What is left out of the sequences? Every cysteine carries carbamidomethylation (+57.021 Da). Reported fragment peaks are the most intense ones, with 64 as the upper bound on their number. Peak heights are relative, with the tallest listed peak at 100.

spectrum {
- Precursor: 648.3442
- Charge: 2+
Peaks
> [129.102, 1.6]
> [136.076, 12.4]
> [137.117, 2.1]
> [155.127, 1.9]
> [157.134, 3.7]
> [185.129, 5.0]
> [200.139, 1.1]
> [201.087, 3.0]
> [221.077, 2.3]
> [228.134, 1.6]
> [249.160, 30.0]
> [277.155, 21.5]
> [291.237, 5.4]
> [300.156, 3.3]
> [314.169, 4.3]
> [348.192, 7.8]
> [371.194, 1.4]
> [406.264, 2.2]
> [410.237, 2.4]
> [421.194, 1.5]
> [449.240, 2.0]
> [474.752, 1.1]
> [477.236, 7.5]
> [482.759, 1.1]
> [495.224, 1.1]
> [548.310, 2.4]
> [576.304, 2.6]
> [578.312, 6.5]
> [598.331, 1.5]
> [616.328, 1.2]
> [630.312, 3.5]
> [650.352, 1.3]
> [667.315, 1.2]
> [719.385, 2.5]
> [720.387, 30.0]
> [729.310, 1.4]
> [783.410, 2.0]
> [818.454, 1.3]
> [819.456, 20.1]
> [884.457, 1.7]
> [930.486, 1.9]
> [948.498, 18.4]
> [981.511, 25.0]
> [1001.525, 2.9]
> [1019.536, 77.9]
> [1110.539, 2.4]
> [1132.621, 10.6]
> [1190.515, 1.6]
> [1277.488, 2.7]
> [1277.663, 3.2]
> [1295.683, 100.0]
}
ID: YLAEVAAGDDK(+8)K(+8) [99%]
Mods: a heavy SILAC label on K11 and a heavy SILAC label on K12
Formula: C44[13C]12H90N10[15N]4O20
Calculated monoisotopic mass: 1294.6740 Da
Matched intensity: 86%
Bond coverage: 9 of 11
Protein match: 14-3-3 protein zeta/delta (YWHAZ, P63104)
Measured neutral mass: 1294.674 Da
Order taken from the database: G8-D9
Interpreted peaks: 136.076 immonium Y, 137.117 y1-H2O, 155.127 y1, 157.134 int. LA-CO, 185.129 int. LA, 201.087 int. AE, 249.160 a2, 277.155 b2, 291.237 y2, 300.156 int. AEV, 314.169 int. LAE, 348.192 b3, 371.194 int. AEVA, 406.264 y3, 449.240 a4, 474.752 y9++, 477.236 b4, 548.310 a5, 576.304 b5, 578.312 y5, 720.387 y7, 819.456 y8, 930.486 y9-H2O, 948.498 y9, 1001.525 y10-H2O, 1019.536 y10, 1132.621 y11, 1295.683 p

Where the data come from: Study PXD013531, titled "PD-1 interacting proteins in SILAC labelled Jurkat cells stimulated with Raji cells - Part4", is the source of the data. Species: Homo sapiens. The sample: strain: Jurkat T cells with heavy-labelled Raji B cells; material: PD-1-OST affinity-purified complexes from cell lysate; extract: Strep-Tactin affinity purification. Digestion protease: trypsin. The experiment used Orbitrap Fusion Lumos as its mass spectrometer. Peaks come from MaxQuant's processed lists, in which most multiply charged fragments are given as 1+.